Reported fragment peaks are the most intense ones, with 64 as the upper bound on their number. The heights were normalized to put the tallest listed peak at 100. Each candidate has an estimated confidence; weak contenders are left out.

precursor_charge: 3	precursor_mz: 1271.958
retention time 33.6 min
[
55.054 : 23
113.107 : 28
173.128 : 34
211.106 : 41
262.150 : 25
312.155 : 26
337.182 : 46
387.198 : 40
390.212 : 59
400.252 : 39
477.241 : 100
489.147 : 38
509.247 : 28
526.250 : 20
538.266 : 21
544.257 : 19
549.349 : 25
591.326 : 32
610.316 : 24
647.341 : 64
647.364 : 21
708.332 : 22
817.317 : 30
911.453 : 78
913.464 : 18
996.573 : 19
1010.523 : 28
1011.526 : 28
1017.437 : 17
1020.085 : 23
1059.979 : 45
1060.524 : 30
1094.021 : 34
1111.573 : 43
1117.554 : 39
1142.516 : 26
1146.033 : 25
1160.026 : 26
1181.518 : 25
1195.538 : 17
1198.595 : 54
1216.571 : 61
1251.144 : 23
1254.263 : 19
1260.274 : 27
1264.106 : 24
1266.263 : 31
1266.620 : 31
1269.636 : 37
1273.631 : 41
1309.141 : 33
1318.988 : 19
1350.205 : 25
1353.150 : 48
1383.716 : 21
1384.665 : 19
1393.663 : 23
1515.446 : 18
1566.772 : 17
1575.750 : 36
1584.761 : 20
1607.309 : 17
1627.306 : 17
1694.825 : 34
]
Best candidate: VTVEDEDDLVAEADHLAGPAAAELLASTVYTGISQSR
Certainty: good
Not ruled out: n/a
Calculated monoisotopic mass: 3812.8592 Da; Matched intensity: 43%; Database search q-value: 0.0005; Neutral mass: 3812.852 Da
Interpreted peaks:
a2: 173.13
y2: 262.15
y3: 390.21
y4: 477.24
int EDED: 489.15
b5-H2O: 526.25
b5: 544.26
y6: 647.34
y8: 911.45
y9: 1010.52
y9 M+1: 1011.53
b21^2: 1059.98
y10: 1111.57
b23^2: 1160.03
y11: 1198.60
b24^2: 1216.57
b25-H2O^2: 1264.11
p-NH3^3: 1266.26
y12: 1269.64
y27^2: 1350.21
b28-H2O^2: 1393.66
y32-NH3^2: 1627.31

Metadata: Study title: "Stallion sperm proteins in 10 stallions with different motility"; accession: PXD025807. Sample organism: Equus caballus. The peptides come from proteins digested with trypsin. The spectra were recorded with CID fragmentation.